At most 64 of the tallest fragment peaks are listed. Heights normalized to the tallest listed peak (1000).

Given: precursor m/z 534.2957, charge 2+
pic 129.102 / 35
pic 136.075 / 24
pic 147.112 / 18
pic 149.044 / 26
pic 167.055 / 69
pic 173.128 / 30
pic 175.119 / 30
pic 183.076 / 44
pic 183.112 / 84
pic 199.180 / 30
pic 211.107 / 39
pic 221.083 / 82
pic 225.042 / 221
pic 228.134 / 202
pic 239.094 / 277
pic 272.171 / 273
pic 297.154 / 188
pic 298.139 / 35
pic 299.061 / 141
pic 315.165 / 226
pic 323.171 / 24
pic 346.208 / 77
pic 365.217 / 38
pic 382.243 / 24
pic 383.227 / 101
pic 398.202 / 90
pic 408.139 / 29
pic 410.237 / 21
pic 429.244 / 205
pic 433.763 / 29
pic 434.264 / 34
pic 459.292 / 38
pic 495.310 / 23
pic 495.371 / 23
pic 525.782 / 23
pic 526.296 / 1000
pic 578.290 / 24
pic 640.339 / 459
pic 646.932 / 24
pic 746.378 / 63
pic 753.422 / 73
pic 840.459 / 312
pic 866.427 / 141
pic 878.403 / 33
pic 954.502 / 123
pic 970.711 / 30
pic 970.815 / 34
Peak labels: 147.11 -> y1, 429.24 -> y4, 526.30 -> y5, 640.34 -> y6, 753.42 -> y7, 840.46 -> y8, 954.50 -> y9, 228.13 -> b2, 315.17 -> b3, 129.10 -> y1-H2O, 211.11 -> b2-NH3, 297.15 -> b3-H2O, 298.14 -> b3-NH3, 410.24 -> b4-H2O, 525.78 -> prec-NH3(2+), 323.17 -> internal-PPQ
Matches:
- LNSINPPQGK | 99%
Theoretical neutral mass: 1066.5771 Da; Intensity explained: 58%; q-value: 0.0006; Measured neutral mass: 1066.577 Da

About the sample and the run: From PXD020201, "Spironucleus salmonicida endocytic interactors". The sample comes from Spironucleus salmonicida. Sample details: extract: native anti-HA co-immunoprecipitation eluate. Protein digestion was performed with trypsin. The data come from Orbitrap Fusion Lumos.